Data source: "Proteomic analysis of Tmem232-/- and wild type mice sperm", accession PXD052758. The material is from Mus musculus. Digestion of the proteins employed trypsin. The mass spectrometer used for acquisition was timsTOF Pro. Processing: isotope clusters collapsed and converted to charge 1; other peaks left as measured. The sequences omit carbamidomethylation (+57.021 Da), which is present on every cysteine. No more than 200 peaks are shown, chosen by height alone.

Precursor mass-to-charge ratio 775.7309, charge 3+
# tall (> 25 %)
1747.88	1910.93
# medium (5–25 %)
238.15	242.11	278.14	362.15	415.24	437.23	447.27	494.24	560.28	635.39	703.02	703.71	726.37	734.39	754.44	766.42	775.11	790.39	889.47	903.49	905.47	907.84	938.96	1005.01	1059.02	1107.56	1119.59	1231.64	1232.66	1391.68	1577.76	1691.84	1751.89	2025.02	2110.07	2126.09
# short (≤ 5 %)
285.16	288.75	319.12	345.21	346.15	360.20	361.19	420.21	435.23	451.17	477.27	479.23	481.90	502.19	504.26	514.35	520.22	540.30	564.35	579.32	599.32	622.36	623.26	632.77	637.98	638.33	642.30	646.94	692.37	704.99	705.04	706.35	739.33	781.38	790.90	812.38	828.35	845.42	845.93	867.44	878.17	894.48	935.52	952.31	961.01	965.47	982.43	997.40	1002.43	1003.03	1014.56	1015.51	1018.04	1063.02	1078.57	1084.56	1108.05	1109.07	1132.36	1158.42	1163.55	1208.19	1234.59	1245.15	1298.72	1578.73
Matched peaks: 564.35 (y4) | 635.39 (y5) | 766.42 (y6) | 845.93 (y13^2) | 903.49 (y7) | 1063.02 (y17^2) | 1231.64 (y10) | 1391.68 (y11) | 1577.76 (y12) | 1747.88 (y14) | 1910.93 (y15)
Suggested sequence: LSTLYGLWCLSQHMALLYR (firm)
PTMs: only the fixed ones | Monoisotopic mass: 2324.1810 Da | Precursor error: -4.3 ppm | Intensity explained: 37% | Backbone bonds with an ion: 11 of 18 | Protein match: Peroxisomal acyl-coenzyme A oxidase 3 (Acox3, Q9EPL9) | Protein positions: 591-609 | Measured neutral mass: 2324.171 Da